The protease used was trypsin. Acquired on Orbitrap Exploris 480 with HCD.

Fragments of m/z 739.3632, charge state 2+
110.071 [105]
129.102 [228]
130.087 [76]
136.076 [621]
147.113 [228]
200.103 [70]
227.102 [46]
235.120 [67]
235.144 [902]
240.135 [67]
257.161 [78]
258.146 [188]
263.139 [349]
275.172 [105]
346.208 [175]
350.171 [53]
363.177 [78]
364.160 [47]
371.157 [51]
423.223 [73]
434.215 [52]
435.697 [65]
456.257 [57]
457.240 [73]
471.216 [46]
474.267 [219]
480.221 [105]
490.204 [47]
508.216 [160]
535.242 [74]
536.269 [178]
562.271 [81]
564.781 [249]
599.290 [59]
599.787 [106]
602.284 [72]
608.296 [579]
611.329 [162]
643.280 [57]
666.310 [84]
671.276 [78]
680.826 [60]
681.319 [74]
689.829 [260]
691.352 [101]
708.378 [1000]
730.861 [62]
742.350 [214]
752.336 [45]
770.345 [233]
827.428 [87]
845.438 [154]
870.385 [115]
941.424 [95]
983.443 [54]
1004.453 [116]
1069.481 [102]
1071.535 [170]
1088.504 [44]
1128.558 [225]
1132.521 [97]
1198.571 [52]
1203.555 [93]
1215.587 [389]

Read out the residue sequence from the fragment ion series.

In neutral form, the 2+ precursor at m/z 739.3632 has a mass of 1476.712 Da.

Here is the y series, read from the C-terminus and starting from water plus a proton (19.018):
y1 147.113: +128.095 = K
y2 275.172: +128.059 = Q
y3 346.208: +71.036 = A
y4 474.267: +128.059 = Q
y5 611.329: +137.062 = H
y6 708.378: +97.049 = P
y7 845.438: +137.060 = H
y9 1071.535: +226.097 = a gap consistent with E + P
y10 1128.558: +57.023 = G
y11 1215.587: +87.029 = S
Remainder from the last y ion to MH+: 262.13 = a gap consistent with V + Y

The b ions, taken from the N-terminus, build up from a proton (1.007):
b2 263.139: +262.132 = a gap consistent with V + Y
b3 350.171: +87.032 = S
b? 770.345: +420.174 = unidentified residues
b? 1004.453: +234.108 = a gap consistent with A + Y, or F + S, or H + P
b? 1132.521: +128.068 = Q
b? 1203.555: +71.034 = A
Last b ion to MH+ minus water: 256.15 = a gap consistent with K + Q

That gives [262.132]SG[226.097]HPHQAQK; these steps do not settle the rest.

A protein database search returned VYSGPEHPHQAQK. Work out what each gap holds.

Gap 262.132 -> VY (262.132)
Gap 226.097 -> PE (226.095)
The peptide's calculated mass is 1476.711 Da.

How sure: secure, 99%
Fragment matches: 110.071 (H immonium), 129.102 (y1-18), 130.087 (y1-17), 136.076 (Y immonium), 147.113 (y1), 200.103 (int QA), 227.102 (int PE), 235.120 (int HP), 235.144 (a2), 257.161 (y2-18), 258.146 (y2-17), 263.139 (b2), 275.172 (y2), 346.208 (y3), 350.171 (b3), 363.177 (int PHQ), 364.160 (int PEH), 371.157 (int SGPE), 423.223 (y7^2+), 434.215 (int PHQA), 456.257 (y4-18), 457.240 (y4-17), 474.267 (y4), 536.269 (y9^2+), 562.271 (int PHQAQ), 564.781 (y10^2+), 599.290 (y11-18^2+), 599.787 (y11-17^2+), 602.284 (b11^2+), 608.296 (y11^2+), 611.329 (y5), 666.310 (b12^2+), 680.826 (y12-18^2+), 681.319 (y12-17^2+), 689.829 (y12^2+), 691.352 (y6-17), 708.378 (y6), 742.350 (a7), 752.336 (b7-18), 770.345 (b7), 845.438 (y7), 1004.453 (b9), 1071.535 (y9), 1128.558 (y10), 1132.521 (b10), 1198.571 (y11-17), 1203.555 (b11), 1215.587 (y11)